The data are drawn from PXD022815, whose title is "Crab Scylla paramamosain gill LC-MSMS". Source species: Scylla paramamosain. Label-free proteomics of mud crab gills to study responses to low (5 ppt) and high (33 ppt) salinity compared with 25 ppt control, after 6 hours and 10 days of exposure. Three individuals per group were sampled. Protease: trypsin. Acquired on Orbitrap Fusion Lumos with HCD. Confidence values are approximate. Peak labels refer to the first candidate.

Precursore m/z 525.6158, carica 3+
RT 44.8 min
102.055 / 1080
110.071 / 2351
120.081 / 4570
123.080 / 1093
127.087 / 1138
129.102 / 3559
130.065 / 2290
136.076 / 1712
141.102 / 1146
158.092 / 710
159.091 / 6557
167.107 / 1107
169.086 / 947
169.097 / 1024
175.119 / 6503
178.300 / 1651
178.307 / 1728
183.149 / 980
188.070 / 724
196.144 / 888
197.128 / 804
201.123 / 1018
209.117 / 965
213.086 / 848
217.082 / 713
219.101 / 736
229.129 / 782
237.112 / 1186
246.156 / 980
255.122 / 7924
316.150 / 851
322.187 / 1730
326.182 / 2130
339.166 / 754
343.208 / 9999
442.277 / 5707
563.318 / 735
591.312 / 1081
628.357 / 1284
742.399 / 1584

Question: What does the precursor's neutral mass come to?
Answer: 1573.826 Da [(m/z − 1.00728) × 3].

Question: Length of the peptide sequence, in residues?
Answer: The peptide has 13 residues.

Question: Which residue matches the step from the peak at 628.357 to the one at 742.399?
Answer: A residue mass of 114.043, that of asparagine (N), matches the observed gap of 114.042.

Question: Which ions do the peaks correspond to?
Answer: y1 +R at 175.119, y2 +A at 246.156, y3 +P at 343.208, y4 +V at 442.277, y5 +W at 628.357, y6 +N at 742.399, b5 at 591.312, y1-NH3 at 158.092, y2-NH3 at 229.129, y3-NH3 at 326.182, a5 at 563.318, internal-PA-CO at 141.102, internal-PA at 169.097, internal-VP at 197.128, internal-SE at 217.082, internal-SEV at 316.150, imm(E) at 102.055, imm(F) at 120.081, imm(W) at 159.091

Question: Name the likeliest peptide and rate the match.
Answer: KFSEVLENWVPAR
Est. probability: 0.99

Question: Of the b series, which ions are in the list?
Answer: b5.

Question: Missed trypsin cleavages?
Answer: missed=1; after K1.

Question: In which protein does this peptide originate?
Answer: NADH dehydrogenase [ubiquinone] 1 subunit C2 (O3P69_017206, A0AAW0TZ57), residues 109 to 121.

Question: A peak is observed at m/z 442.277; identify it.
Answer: m/z 442.277 is labelled y4, which refers to the last 4 residues (VPAR), charge 1+.